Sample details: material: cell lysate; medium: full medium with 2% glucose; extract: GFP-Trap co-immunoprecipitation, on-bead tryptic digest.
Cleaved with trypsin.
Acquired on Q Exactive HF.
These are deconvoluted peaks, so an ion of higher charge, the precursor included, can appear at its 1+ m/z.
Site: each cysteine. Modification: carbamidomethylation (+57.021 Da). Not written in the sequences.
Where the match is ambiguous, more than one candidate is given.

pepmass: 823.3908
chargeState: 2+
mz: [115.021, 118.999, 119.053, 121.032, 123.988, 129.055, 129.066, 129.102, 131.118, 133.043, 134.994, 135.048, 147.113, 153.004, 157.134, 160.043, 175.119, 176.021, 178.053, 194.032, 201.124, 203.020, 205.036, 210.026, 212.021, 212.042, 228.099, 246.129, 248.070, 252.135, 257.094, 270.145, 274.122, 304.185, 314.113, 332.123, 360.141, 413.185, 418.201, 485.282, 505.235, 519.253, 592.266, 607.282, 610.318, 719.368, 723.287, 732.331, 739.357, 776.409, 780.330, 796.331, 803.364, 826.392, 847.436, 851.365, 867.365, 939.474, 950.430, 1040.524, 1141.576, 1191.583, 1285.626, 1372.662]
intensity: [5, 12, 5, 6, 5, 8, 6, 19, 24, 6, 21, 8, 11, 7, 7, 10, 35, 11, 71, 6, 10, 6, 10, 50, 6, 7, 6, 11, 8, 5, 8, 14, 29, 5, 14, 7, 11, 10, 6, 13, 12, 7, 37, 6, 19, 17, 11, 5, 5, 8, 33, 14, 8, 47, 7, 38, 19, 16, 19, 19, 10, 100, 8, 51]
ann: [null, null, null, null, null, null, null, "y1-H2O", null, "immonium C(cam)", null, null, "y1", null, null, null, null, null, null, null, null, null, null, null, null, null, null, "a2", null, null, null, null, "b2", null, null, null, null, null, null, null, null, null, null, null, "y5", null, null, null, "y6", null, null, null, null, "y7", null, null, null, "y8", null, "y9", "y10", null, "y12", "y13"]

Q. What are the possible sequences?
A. ICSGSTTISESQTFK 99%

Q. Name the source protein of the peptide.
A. Translation machinery-associated protein 64 (TMA64, Q04600, Saccharomyces cerevisiae), residues 511 to 525.